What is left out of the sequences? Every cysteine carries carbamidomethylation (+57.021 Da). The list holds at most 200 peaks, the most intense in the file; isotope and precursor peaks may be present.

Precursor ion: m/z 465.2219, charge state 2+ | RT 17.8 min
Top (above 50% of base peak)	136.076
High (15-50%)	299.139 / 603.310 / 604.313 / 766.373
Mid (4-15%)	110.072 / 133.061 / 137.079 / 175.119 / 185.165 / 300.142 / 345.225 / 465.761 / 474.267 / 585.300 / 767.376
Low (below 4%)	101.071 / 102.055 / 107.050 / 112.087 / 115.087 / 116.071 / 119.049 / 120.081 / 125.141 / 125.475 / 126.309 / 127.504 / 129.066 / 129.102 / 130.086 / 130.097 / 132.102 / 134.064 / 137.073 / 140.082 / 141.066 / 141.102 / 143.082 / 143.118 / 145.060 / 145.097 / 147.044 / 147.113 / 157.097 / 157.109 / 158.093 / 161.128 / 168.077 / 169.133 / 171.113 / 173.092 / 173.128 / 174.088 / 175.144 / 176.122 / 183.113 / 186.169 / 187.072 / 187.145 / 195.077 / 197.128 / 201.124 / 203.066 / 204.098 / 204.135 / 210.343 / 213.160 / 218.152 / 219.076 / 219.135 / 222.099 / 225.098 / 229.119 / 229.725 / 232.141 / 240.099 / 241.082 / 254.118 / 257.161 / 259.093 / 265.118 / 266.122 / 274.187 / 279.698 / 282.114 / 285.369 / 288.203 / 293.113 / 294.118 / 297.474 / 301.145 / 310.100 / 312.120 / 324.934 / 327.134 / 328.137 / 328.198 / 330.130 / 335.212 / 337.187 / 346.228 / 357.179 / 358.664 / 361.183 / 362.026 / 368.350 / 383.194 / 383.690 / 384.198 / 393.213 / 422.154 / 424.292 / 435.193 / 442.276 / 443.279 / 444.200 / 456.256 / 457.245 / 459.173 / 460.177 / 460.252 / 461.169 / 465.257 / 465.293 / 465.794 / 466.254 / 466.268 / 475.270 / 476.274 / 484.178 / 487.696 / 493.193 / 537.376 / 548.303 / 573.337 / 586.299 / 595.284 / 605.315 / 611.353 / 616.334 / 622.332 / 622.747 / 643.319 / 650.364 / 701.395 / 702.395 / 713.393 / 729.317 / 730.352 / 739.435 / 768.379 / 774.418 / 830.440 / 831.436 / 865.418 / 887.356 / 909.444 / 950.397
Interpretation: YYEEAVR (confidence 99%)
Mods: none
Theoretical neutral mass: 928.4290 Da
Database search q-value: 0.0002
From protein: Small ribosomal subunit protein uS4 (rpsD, P9WH35)
Organism: Mycobacterium tuberculosis
Ions assigned:
- 175.119: y1
- 274.187: y2
- 345.225: y3
- 474.267: y4
- 603.310: y5
- 766.373: y6
- 383.690: y6 2+
- 327.134: b2
- 157.109: y1-H2O
- 158.093: y1-NH3
- 257.161: y2-NH3
- 328.198: y3-NH3
- 456.256: y4-H2O
- 457.245: y4-NH3
- 585.300: y5-H2O
- 299.139: a2
- 143.118: int(AV-CO)
- 171.113: int(AV)
- 241.082: int(EE-H2O)
- 259.093: int(EE)
- 265.118: int(YE-CO)
- 293.113: int(YE)
- 312.120: int(EEA-H2O)
- 330.130: int(EEA)
- 422.154: int(YEE)
- 493.193: int(YEEA)
- 102.055: immonium E
- 112.087: immonium R-NH3
- 136.076: immonium Y
- 137.079: immonium Y 13C
- 176.122: y1 13C
- 266.122: int(YE-CO) 13C
- 294.118: int(YE) 13C
- 300.142: a2 13C
- 301.145: a2 13C2
- 328.137: b2 13C
- 346.228: y3 13C
- 475.270: y4 13C
- 476.274: y4 13C2
- 586.299: y5-H2O 13C
- 604.313: y5 13C
- 605.315: y5 13C2
- 767.376: y6 13C
- 768.379: y6 13C2
Likely also present: VEQIVEGR, 2+, precursor 465.26. Ions: b2 229.119, y2 232.141, b3 357.179, y3 361.183, y4 460.252, y5 573.337, y6 701.395, y7 830.440

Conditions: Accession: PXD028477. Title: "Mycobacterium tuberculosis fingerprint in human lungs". The study covers Homo sapiens and Mycobacterium tuberculosis H37Rv. Conditions of this sample: material: exhaled breath condensate; extract: total protein, trypsin digest. Enzymatic digestion was performed using trypsin. MS instrument: Q Exactive HF-X.